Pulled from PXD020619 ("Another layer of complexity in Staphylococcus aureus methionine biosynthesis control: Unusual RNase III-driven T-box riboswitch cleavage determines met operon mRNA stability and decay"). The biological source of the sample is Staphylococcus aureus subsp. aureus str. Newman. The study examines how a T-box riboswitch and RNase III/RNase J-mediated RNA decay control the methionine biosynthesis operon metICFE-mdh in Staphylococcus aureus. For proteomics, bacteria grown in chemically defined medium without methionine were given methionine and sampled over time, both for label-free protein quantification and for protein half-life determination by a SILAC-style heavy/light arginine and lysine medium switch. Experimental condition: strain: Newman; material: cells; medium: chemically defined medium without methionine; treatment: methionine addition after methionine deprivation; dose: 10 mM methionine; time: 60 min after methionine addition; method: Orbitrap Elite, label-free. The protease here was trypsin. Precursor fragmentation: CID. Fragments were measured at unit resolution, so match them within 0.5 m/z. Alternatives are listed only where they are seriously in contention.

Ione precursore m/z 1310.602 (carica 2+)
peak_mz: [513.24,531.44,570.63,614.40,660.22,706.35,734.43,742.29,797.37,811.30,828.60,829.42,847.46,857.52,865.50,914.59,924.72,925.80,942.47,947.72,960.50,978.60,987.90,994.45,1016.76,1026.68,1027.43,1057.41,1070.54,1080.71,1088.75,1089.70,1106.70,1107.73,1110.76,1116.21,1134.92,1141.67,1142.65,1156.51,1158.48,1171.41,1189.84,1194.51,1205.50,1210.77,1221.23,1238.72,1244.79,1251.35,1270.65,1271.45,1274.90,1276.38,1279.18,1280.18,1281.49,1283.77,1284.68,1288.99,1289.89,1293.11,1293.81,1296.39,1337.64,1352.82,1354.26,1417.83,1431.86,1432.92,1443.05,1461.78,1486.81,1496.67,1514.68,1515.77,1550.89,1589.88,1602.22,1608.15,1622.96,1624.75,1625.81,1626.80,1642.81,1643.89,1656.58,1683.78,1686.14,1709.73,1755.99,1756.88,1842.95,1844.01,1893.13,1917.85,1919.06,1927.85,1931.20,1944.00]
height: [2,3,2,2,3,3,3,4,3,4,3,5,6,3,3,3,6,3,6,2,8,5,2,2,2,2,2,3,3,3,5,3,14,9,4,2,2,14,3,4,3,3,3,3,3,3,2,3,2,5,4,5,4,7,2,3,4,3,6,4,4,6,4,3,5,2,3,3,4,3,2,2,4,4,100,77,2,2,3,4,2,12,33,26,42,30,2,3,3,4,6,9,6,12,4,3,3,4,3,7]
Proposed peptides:
1. EIGTFETSIQPFEDC(+57.02)C(+57.02)TIFTPK (99%)
Modifications: carbamidomethylation on C15 and carbamidomethylation on C16
Monoisotopic mass: 2619.1873 Da
Intensity explained: 62%
Cleavages seen: 9 of 21
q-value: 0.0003
Protein: Probable tRNA sulfurtransferase (thiI, A6QHP9)
Protein's organism: Staphylococcus aureus
Order not shown by the fragments: E1-E6, C15-K22
Assignments:
m/z 847.46: b8-H2O
m/z 865.50: b8
m/z 960.50: b9-H2O
m/z 978.60: b9
m/z 1026.68: y8
m/z 1088.75: b10-H2O
m/z 1106.70: b10
m/z 1107.73: b10 iso1
m/z 1141.67: y9
m/z 1142.65: y9 iso1
m/z 1270.65: y10
m/z 1417.83: y11
m/z 1461.78: b13-H2O
m/z 1496.67: y12-H2O
m/z 1514.68: y12
m/z 1515.77: y12 iso1
m/z 1624.75: y13-H2O
m/z 1625.81: y13-NH3
m/z 1626.80: y13-NH3 iso1
m/z 1642.81: y13
m/z 1643.89: y13 iso1
m/z 1755.99: y14
m/z 1842.95: y15
m/z 1944.00: y16